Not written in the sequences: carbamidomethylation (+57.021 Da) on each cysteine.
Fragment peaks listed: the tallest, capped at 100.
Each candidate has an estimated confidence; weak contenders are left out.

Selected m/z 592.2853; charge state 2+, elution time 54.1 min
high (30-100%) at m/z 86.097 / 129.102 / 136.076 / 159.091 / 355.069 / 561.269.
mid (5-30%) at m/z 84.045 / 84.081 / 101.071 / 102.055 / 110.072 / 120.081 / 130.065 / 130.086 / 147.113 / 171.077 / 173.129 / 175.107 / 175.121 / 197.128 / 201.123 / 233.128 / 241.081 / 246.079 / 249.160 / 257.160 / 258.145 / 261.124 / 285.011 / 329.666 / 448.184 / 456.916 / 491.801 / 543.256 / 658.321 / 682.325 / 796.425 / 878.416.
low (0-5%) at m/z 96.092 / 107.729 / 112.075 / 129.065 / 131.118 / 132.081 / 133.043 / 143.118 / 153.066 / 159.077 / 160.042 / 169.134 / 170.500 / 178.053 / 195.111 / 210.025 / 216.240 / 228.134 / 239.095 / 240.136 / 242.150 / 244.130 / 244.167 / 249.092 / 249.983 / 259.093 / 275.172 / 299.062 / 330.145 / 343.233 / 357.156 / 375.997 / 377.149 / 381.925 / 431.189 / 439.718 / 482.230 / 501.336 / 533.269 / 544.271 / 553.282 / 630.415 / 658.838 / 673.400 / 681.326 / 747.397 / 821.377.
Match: TM(+15.99)QALPYSTVG
Certainty: 70%
Ion assignments: imm(Q-NH3) 84.05; imm(L/I) 86.10; imm(Q) 101.07; imm(Y) 136.08; y2 175.11; b2 249.09; y3-H2O 258.15; b3 377.15; b4 448.18; b5-H2O 543.26; b5 561.27; b6 658.32; b7 821.38

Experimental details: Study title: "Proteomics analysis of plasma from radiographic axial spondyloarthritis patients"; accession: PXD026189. The sample under study is from Homo sapiens. Enzyme: trypsin. Mass spectrometer used: Q Exactive HF.